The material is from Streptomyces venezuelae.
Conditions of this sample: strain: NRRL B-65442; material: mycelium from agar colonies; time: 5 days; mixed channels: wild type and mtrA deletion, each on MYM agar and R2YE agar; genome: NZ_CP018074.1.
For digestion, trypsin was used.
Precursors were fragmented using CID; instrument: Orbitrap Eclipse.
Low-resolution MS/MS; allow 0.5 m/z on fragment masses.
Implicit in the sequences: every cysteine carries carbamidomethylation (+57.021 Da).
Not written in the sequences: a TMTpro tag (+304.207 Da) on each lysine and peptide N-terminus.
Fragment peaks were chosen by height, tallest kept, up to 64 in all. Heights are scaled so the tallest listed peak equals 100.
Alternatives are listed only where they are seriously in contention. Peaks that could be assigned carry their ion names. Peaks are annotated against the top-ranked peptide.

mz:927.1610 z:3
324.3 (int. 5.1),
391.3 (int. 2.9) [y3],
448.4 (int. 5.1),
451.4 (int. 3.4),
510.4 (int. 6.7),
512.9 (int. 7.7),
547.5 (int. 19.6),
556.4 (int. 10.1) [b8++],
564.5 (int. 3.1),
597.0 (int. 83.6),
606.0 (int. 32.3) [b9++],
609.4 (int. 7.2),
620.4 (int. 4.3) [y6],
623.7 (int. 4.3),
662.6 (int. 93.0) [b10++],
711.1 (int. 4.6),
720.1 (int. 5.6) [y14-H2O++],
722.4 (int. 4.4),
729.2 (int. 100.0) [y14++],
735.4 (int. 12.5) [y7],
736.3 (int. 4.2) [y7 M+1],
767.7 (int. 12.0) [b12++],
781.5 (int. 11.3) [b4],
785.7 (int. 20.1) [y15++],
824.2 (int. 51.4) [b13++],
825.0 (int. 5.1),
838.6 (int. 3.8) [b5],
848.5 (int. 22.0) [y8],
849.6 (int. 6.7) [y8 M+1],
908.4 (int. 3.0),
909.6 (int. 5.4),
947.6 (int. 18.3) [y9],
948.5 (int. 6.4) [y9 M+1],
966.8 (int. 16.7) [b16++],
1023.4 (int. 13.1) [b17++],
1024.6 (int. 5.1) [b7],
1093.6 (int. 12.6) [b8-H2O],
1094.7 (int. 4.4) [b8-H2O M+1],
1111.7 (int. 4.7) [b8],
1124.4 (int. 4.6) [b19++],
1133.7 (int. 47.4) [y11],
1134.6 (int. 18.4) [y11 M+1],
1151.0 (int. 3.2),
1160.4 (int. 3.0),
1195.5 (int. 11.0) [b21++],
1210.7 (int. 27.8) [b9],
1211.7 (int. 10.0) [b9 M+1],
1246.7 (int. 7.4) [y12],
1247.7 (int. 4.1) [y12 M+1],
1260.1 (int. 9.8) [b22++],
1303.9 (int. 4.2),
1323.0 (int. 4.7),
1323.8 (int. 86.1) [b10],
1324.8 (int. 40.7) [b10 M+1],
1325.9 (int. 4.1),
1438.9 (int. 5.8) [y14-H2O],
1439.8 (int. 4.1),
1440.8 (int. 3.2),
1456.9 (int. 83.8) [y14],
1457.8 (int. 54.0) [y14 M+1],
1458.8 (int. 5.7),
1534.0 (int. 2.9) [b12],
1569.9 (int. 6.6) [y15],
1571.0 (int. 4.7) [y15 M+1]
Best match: FSLEGGESVIPLLDAVLDSAAESR
Estimated probability: 50%
Alternatives: FSLEGGESVIPLLDAVIDSAAESR, probability 50%
The I/L forms fit the peaks equally well.
Precursor neutral mass: 2778.461 Da